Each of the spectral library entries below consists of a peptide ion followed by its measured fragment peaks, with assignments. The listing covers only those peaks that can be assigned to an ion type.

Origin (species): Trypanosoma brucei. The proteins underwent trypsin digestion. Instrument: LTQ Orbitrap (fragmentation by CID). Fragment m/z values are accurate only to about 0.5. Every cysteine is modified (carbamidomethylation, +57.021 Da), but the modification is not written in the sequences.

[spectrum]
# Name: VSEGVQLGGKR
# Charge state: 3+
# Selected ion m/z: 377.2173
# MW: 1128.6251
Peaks
187.1  9.7 <b2>
329.7  2.6 <y6^2>
407.8  23.0 <y8^2>
463.4  9.2 <y9-H2O^2>
472.5  100.0 <y9^2>
516.0  70.8 <y10^2>
Match probability: 0.98

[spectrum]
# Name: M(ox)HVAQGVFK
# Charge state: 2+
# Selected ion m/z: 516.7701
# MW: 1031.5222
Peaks
285.1  57.8 <b2>
294.2  28.4 <y2>
366.2  16.1 <b3-H2O>
384.3  51.7 <b3>
455.4  6.5 <b4>
578.4  6.0 <y5>
583.3  7.0 <b5>
649.3  95.4 <y6>
650.3  30.6 <y6 13C>
739.5  18.5 <b7>
748.4  100.0 <y7>
749.4  58.7 <y7 13C>
886.5  25.2 <b8>
Match probability: 0.98